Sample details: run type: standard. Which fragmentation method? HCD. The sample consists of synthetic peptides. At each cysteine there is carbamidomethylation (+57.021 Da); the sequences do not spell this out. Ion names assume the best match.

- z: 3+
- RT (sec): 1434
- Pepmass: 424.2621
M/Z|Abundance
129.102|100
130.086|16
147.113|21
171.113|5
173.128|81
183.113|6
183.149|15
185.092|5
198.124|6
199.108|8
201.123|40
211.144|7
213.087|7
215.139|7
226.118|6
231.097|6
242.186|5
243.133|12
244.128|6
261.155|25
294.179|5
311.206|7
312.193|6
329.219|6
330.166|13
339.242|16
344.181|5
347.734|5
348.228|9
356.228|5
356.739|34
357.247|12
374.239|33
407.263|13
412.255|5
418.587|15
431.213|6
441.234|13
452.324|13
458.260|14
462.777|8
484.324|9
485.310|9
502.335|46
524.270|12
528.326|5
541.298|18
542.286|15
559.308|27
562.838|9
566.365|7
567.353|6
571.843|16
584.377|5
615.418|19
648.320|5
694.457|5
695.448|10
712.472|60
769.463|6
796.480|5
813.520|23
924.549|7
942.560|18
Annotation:
y1-H2O 129.102
y1-NH3 130.086
y1 147.113
internal SL-CO 173.128
internal SL-H2O 183.113
internal PI-CO 183.149
b2-H2O 198.124
b2-NH3 199.108
internal SL 201.123
internal PI 211.144
internal ET-H2O 213.087
internal LE-CO 215.139
internal ET 231.097
internal IK 242.186
internal LE 243.133
y2-NH3 244.128
y2 261.155
b3-H2O 311.206
b3-NH3 312.193
b3 329.219
internal SLE 330.166
internal PIK 339.242
internal LET 344.181
y6-NH3^2 348.228
y3-H2O 356.228
y6^2 356.739
y3 374.239
y7^2 407.263
precursor-NH3^3 418.587
internal SLET 431.213
b4-NH3 441.234
internal PIKL 452.324
b4 458.260
y8-H2O^2 462.777
y4-H2O 484.324
y4-NH3 485.310
y4 502.335
y9^2 528.326
b5-H2O 541.298
b5-NH3 542.286
b5 559.308
b10^2 562.838
internal PIKLN 566.365
y10^2 571.843
y5 615.418
y6-NH3 695.448
y6 712.472
y7 813.520
y8-H2O 924.549
y8 942.560
Peptide: KSLETPIKLNK
How sure: 0.99
Modified residues: none | Precursor mass error: -0.9 ppm | Bond coverage: 10 of 10 | Measured neutral mass: 1269.764 Da